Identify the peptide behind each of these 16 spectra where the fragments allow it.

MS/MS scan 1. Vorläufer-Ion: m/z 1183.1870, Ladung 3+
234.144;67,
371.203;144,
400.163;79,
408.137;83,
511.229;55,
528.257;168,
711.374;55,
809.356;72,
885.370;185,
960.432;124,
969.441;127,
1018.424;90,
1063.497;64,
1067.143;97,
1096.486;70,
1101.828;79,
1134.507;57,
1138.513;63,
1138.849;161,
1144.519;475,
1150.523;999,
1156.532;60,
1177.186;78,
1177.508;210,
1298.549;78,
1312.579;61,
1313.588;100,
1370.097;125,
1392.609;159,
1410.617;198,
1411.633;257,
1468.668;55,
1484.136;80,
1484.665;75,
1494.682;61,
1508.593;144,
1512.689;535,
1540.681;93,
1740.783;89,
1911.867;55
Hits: none found

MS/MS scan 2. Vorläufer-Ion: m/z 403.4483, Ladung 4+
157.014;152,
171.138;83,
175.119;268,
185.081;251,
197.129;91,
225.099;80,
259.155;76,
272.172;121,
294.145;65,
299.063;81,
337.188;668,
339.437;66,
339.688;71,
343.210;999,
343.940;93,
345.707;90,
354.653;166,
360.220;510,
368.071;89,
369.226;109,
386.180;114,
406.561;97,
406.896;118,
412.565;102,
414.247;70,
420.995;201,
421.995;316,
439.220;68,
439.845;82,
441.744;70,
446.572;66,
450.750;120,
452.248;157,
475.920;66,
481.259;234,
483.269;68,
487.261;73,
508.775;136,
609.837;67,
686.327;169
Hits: no confident match

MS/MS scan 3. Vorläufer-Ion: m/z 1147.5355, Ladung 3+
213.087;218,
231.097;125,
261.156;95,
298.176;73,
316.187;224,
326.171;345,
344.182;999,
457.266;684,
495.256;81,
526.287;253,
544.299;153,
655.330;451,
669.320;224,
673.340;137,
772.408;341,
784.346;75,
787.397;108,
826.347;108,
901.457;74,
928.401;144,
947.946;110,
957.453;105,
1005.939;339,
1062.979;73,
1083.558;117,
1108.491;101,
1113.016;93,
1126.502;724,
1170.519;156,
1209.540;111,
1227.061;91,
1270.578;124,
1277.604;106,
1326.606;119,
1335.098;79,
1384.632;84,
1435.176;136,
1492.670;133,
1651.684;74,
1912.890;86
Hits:
1. [Acetyl]-STLLSEVESIDTLPYVKDTT[Phospho]PTGSDSSSFNK (high, 85%)
2. [Acetyl]-STLLSEVESIDTLPY[Phospho]VKDTTPTGSDSSSFNK (very low, 5%)
These differ only in where the modification sits.
Modified residues: acetylation on the N-terminus and phosphorylation on T20
Theoretical neutral mass: 3439.5807 Da
Matched intensity: 88%
Peaks accounted for (top candidate):
* 344.182 = b3
* 1126.502 = y11
* 457.266 = b4
* 655.330 = b6-H2O
* 326.171 = b3-H2O
* 772.408 = b7
* 1005.939 = y18++
* 526.287 = b5-H2O
* 669.320 = y6
* 316.187 = a3
* 213.087 = b2-H2O
* 1170.519 = y21++
* 544.299 = b5
* 928.401 = y9
* 673.340 = b6
* 1492.670 = y27++
* 231.097 = b2
* 1270.578 = y23++
* 1083.558 = b10-H2O
* 1209.540 = y12-H3PO4
* 826.347 = y15++
* 1108.491 = y11-H2O
* 261.156 = y2
* 1227.061 = y22++
* 1912.890 = y18-H3PO4
* 1384.632 = y25++
* 495.256 = y4
* 1335.098 = y24++
* 784.346 = y7
* 901.457 = b8
* 1651.684 = y15

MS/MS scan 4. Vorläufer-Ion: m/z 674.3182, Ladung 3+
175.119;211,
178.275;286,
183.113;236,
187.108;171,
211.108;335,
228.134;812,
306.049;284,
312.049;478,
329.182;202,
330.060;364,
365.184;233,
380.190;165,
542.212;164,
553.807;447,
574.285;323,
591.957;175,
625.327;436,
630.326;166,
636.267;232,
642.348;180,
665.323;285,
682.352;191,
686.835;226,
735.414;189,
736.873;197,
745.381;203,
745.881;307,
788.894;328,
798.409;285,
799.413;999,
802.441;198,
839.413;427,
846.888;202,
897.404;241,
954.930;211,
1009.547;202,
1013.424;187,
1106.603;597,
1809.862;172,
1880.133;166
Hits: not identified

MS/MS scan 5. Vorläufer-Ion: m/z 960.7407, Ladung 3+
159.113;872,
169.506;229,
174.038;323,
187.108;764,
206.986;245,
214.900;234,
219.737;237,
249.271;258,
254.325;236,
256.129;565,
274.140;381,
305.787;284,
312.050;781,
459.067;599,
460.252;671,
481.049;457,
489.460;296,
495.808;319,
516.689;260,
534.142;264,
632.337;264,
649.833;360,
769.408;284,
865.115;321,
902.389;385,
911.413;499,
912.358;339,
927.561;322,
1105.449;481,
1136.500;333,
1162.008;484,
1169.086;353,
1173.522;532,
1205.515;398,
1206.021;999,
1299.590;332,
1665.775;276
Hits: no confident match

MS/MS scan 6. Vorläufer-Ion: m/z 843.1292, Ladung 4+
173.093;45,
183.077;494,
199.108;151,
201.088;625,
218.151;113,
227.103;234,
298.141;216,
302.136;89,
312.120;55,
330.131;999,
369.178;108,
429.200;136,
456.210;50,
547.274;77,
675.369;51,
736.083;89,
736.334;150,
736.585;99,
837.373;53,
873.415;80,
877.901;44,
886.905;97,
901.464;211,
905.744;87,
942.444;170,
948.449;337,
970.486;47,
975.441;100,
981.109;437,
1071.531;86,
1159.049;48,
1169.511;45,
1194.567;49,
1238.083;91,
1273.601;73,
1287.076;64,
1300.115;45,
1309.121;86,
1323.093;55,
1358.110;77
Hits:
1. [Acetyl]-SAEVPEAASAEEQKEMEDKVTS[Phospho]PEKAEEAK (high, 95%)
Modified residues: acetylation on the N-terminus and phosphorylation on S22
Theoretical neutral mass: 3368.4855 Da
Matched intensity: 79%
Peaks accounted for:
* 330.131 = b3
* 201.088 = b2
* 183.077 = b2-H2O
* 981.109 = y26+++
* 227.103 = int PE
* 298.141 = int PEA
* 901.464 = y8
* 199.108 = int PE-CO
* 429.200 = b4
* 218.151 = y2
* 369.178 = int PEAA
* 1238.083 = y22-H3PO4++
* 302.136 = a3
* 905.744 = y24+++
* 1071.531 = y10-H3PO4
* 1309.121 = y24-H3PO4++
* 547.274 = y5
* 1358.110 = y24++
* 1273.601 = y23-H3PO4++
* 1287.076 = y22++
* 312.120 = b3-H2O
* 675.369 = y6
* 456.210 = int PEAAS
* 1194.567 = y21-H3PO4++
* 1159.049 = y20-H3PO4++
* 970.486 = y9-H3PO4
* 173.093 = a2
* 1169.511 = y10

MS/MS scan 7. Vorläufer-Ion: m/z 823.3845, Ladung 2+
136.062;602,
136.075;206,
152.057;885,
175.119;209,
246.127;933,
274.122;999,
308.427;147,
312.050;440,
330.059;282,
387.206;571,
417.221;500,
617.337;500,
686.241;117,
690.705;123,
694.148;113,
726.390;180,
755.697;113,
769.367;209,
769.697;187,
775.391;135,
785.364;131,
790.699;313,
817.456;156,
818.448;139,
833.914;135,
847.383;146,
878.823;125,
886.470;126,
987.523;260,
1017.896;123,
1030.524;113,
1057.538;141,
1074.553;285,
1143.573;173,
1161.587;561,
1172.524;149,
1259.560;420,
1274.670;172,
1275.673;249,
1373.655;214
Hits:
1. C[Carbamidomethyl]LLSSTS[Phospho]SLSINQR (high, 95%)
Modified residues: carbamidomethylation on C1 and phosphorylation on S7
Theoretical neutral mass: 1644.7542 Da
Matched intensity: 54%
Peaks accounted for:
* 274.122 = b2
* 246.127 = a2
* 387.206 = b3
* 1161.587 = y11-H3PO4
* 417.221 = y3
* 617.337 = y5
* 1259.560 = y11
* 1074.553 = y10-H3PO4
* 987.523 = y9-H3PO4
* 1275.673 = y12-H3PO4 M+1
* 175.119 = y1
* 1274.670 = y12-H3PO4
* 817.456 = y7
* 1172.524 = y10
* 818.448 = y7 M+1
* 886.470 = y8-H3PO4

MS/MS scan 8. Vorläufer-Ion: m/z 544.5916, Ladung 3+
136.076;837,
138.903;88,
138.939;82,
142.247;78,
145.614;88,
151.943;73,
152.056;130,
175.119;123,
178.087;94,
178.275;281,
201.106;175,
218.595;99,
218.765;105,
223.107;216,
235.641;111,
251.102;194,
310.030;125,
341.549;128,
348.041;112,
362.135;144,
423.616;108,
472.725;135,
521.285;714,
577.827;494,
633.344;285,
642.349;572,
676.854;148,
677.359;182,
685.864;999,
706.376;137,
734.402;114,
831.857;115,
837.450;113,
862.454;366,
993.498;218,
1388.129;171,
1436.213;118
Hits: unassigned

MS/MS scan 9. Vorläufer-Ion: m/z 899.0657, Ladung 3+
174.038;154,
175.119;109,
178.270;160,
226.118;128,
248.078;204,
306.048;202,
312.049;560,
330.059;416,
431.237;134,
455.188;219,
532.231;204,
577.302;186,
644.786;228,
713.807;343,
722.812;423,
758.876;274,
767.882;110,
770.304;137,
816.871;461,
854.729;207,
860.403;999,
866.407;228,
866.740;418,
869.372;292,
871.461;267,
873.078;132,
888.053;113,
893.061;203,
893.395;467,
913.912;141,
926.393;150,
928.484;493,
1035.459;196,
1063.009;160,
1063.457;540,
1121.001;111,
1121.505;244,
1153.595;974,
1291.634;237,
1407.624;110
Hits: not identified

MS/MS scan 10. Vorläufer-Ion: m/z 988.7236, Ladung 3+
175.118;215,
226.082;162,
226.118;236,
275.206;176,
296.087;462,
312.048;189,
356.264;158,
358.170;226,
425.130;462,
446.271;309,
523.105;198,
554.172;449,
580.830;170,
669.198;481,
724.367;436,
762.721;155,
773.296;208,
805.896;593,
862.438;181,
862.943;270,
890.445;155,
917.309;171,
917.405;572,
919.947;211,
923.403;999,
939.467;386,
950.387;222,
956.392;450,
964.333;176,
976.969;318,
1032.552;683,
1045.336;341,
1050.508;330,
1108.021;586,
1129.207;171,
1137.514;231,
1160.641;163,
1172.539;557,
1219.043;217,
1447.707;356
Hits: no peptide assigned

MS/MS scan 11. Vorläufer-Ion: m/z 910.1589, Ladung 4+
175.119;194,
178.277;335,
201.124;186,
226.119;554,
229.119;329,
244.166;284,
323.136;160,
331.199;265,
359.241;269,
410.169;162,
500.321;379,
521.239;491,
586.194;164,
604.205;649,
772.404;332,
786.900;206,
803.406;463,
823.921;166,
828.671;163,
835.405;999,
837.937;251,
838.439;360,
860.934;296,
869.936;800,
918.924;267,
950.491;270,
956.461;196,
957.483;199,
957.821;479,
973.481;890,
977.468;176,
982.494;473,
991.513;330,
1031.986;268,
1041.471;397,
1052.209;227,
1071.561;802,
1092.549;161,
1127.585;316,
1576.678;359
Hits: unknown

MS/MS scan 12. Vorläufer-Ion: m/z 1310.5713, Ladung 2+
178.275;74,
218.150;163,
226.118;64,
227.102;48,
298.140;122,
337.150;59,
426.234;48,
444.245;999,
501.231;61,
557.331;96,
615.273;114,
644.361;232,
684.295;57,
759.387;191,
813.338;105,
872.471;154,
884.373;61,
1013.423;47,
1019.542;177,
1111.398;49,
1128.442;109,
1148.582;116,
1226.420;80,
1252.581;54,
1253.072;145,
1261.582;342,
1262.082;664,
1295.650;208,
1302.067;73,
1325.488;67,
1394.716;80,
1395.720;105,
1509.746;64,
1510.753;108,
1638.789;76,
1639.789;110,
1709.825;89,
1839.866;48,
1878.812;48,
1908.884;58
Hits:
1. [Acetyl]-SENKNS[Phospho]EAEDVFEFLDSLPEAK (very high, 99%)
Modified residues: acetylation on the N-terminus and phosphorylation on S6
Theoretical neutral mass: 2619.1265 Da
Matched intensity: 91%
Peaks accounted for:
* 444.245 = y4
* 1262.082 = precursor-H3PO4++ M+1
* 1261.582 = precursor-H3PO4++
* 644.361 = y6
* 1295.650 = y11
* 759.387 = y7
* 1019.542 = y9
* 218.150 = y2
* 872.471 = y8
* 298.140 = int PEA
* 1148.582 = y10
* 615.273 = b5
* 1639.789 = y14 M+1
* 1128.442 = b10-H3PO4
* 1510.753 = y13 M+1
* 813.338 = b7-H3PO4
* 1395.720 = y12 M+1
* 557.331 = y5
* 1709.825 = y15
* 1394.716 = y12
* 1226.420 = b10
* 1638.789 = y14
* 1302.067 = precursor-NH3++
* 1325.488 = b11
* 1509.746 = y13
* 501.231 = b4
* 884.373 = b8-H3PO4
* 684.295 = b6-H3PO4
* 1111.398 = b9
* 227.102 = int PE
* 1878.812 = b16-H3PO4
* 426.234 = y4-H2O
* 1013.423 = b9-H3PO4

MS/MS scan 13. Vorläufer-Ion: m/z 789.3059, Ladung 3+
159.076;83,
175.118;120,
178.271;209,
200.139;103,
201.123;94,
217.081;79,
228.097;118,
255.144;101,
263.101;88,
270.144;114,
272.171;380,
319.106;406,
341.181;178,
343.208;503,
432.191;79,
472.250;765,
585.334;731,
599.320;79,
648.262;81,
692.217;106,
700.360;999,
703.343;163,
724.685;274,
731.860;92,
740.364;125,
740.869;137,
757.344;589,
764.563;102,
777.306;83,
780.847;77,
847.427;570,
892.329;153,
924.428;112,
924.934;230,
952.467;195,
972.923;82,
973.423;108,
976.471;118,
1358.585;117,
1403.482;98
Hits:
1. TGC[Carbamidomethyl]ISEEDTS[Phospho]DDEFDIEAPR (moderate, 75%)
2. TGC[Carbamidomethyl]ISEEDT[Phospho]SDDEFDIEAPR (very low, 25%)
These differ only in where the modification sits.
Peaks accounted for (top candidate):
* 700.360 = y6
* 472.250 = y4
* 585.334 = y5
* 847.427 = y7
* 343.208 = y3
* 319.106 = b3
* 272.171 = y2
* 892.329 = b8
* 175.118 = y1
* 976.471 = y8
* 255.144 = y2-NH3
* 201.123 = int IS
* 263.101 = int FD
* 159.076 = b2
* 777.306 = b7
* 648.262 = b6
* 217.081 = int SE
* 432.191 = b4

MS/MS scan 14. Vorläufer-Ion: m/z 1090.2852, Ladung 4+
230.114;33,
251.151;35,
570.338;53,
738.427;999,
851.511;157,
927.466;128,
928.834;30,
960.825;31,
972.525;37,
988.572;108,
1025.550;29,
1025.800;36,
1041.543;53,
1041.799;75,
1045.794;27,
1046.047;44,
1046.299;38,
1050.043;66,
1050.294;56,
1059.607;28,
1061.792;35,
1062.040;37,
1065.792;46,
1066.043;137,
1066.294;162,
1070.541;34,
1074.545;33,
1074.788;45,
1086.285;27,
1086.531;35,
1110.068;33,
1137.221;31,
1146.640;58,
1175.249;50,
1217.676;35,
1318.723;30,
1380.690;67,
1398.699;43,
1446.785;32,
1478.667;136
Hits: unassigned

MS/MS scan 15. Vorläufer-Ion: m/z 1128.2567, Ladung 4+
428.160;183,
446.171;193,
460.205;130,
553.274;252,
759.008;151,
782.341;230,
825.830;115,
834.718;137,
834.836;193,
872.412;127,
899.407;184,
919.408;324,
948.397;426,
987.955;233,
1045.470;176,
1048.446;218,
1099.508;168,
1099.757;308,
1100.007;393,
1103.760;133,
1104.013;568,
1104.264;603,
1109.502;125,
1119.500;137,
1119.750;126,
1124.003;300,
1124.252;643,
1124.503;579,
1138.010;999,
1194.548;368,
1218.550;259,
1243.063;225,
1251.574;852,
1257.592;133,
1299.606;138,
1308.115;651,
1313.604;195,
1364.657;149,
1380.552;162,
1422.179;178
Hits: none found

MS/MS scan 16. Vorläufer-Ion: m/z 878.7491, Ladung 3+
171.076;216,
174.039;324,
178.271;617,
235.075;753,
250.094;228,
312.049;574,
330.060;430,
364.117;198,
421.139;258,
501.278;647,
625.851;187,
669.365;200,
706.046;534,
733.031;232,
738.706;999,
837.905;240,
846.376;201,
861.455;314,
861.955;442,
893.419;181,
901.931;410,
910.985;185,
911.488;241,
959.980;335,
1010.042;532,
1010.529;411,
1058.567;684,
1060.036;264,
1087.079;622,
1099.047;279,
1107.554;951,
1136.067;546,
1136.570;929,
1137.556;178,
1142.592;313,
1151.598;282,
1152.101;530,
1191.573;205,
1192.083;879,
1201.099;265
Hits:
1. SM[Oxidation]EGPPTVQQQSPSVIRQS[Phospho]PTQR (moderate, 70%)
2. SM[Oxidation]EGPPTVQQQSPS[Phospho]VIRQSPTQR (very low, 15%)
3. SM[Oxidation]EGPPTVQQQS[Phospho]PSVIRQSPTQR (very low, 5%)
These differ only in where the modification sits.
Peaks accounted for (top candidate):
* 1107.554 = y19++
* 1136.570 = y20++ M+1
* 1192.083 = y21-NH3++
* 235.075 = b2
* 1058.567 = y19-H3PO4++
* 501.278 = y4
* 1087.079 = y20-H3PO4++
* 1136.067 = y20++
* 1010.042 = y18-H3PO4++
* 1152.101 = y21-H3PO4++ M+1
* 861.955 = y15-H3PO4++ M+1
* 1010.529 = y18-H3PO4++ M+1
* 901.931 = y15-NH3++
* 959.980 = y16++
* 861.455 = y15-H3PO4++
* 1151.598 = y21-H3PO4++
* 1099.047 = y19-NH3++
* 421.139 = b4
* 837.905 = y14-NH3++
* 171.076 = b2-CH4SO
* 1191.573 = y21-H2O++
* 669.365 = y12-H3PO4++
* 364.117 = b3
* 625.851 = y11-H3PO4++

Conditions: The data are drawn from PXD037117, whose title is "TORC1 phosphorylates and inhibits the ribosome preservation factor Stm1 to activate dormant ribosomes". Organisms in this study: Saccharomyces cerevisiae and Homo sapiens. These spectra were measured on Orbitrap Fusion Lumos.